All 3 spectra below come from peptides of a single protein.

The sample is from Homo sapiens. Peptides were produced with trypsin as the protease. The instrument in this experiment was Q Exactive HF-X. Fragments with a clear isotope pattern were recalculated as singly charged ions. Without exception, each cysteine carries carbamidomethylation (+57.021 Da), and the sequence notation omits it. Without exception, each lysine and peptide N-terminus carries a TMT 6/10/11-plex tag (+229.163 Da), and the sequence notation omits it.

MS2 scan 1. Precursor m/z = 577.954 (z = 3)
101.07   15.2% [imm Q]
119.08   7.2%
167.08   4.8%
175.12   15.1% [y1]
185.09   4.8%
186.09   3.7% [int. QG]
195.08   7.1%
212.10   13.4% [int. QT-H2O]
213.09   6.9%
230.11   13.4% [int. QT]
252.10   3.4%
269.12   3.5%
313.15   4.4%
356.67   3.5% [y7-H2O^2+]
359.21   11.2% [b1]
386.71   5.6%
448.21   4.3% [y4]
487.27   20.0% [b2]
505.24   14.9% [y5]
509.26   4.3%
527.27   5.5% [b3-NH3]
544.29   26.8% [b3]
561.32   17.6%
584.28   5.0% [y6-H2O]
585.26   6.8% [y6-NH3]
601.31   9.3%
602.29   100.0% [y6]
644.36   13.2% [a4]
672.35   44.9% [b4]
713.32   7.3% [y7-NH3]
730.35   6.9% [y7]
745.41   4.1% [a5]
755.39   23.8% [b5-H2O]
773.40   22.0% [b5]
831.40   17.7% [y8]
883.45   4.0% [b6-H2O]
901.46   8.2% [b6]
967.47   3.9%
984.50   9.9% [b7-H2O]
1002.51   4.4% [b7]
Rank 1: EQGQTQTQPGSGQ[Deamidated]R, 0.95

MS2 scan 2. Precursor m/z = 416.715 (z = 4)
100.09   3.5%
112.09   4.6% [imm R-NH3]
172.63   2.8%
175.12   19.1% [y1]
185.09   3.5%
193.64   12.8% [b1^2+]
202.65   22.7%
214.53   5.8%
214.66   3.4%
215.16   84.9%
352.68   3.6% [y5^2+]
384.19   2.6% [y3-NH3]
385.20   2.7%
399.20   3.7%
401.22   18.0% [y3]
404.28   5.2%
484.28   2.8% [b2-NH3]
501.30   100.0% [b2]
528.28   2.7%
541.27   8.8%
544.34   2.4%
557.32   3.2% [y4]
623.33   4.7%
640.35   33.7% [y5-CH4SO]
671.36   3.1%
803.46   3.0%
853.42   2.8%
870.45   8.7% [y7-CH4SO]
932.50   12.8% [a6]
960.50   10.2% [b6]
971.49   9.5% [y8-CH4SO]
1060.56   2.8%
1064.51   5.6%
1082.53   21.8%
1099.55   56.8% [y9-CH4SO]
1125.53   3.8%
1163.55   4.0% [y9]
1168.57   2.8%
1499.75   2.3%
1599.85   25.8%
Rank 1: RN[Deamidated]QTTEM[Oxidation]RPER, 0.99

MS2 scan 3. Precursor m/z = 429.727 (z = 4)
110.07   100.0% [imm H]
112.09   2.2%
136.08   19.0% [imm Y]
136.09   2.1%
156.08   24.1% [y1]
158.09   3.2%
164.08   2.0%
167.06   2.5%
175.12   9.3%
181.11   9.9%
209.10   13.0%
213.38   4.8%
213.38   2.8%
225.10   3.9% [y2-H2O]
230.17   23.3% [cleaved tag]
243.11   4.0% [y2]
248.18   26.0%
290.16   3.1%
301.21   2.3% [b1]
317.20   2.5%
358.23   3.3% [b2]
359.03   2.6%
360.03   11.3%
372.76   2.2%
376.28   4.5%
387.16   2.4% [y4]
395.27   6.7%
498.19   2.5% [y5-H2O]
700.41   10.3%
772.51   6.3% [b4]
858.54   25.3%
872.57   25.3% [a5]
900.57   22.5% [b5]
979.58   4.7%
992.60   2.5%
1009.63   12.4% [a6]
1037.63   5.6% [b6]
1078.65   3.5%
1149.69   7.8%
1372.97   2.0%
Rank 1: AGKGQHYEGSSH, 0.99

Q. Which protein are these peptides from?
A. Cornulin (CRNN, Q9UBG3).

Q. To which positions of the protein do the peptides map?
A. AGKGQHYEGSSH (126-137), RNQTTEMRPER (200-210), EQGQTQTQPGSGQR (373-386).

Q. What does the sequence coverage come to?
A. covered=37; length=495 residues; coverage=7%